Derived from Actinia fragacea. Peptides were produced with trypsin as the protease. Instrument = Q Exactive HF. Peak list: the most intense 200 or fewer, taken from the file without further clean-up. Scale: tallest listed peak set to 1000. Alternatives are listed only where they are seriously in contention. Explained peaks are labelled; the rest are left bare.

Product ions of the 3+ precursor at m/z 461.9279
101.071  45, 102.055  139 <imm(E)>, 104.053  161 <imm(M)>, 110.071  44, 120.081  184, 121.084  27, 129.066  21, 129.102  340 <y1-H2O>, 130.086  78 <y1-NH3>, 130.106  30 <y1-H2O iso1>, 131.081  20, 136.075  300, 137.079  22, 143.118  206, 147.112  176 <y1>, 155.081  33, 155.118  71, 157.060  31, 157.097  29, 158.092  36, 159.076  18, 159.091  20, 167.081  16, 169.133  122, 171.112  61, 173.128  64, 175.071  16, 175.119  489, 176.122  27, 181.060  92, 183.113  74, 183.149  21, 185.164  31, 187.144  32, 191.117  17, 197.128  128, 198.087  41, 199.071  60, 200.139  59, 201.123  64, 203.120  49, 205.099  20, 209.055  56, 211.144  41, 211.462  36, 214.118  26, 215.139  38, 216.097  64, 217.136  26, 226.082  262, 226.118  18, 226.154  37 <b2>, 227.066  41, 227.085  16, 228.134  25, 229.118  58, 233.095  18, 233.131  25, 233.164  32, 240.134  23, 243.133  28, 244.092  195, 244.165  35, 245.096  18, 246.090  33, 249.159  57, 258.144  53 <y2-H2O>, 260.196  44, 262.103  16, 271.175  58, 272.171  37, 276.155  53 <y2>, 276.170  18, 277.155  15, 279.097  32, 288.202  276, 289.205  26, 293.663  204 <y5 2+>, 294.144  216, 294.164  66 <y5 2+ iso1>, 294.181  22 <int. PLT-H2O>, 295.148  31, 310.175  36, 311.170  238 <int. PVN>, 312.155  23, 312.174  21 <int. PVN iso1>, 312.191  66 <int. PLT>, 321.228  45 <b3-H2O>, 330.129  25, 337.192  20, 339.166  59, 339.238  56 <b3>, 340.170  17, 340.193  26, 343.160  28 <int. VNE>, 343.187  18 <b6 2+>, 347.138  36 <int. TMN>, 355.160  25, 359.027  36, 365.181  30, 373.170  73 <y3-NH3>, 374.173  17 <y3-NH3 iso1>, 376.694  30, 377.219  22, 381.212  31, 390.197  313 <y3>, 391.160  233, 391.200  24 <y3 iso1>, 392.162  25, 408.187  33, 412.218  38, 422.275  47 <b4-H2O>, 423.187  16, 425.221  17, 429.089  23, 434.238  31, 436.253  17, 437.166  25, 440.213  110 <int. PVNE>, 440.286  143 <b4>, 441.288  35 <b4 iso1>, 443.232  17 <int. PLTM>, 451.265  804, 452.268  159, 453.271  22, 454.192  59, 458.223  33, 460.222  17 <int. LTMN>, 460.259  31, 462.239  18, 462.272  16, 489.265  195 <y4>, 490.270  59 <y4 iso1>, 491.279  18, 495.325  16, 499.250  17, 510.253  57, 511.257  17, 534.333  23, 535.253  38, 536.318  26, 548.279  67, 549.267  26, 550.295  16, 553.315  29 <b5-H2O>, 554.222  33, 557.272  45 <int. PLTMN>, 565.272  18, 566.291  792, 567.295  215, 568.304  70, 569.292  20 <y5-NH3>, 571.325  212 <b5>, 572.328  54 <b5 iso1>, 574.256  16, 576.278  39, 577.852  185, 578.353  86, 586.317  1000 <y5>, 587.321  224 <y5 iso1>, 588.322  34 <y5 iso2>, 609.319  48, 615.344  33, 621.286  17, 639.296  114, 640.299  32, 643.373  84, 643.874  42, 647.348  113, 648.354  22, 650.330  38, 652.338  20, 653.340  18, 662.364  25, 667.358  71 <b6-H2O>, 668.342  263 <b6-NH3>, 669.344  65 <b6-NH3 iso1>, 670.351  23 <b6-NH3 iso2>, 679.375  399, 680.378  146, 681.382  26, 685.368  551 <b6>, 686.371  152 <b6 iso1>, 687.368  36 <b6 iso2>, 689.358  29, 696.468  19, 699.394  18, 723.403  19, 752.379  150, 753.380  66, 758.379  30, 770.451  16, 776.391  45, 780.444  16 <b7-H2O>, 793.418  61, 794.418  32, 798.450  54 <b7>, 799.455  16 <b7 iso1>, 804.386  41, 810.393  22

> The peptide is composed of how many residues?
Length: 12 residues.

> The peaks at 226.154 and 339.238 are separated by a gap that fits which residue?
For a gap of 113.084, the match is leucine or isoleucine (L/I), with residue mass 113.084.

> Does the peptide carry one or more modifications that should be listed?
No, none to report.

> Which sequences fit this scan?
KPLTMNIPVNEK
Posterior probability: 99%

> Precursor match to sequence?
Calculation gives m/z 461.9270, hence an error of +1.9 ppm.

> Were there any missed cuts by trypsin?
Missed sites: 0.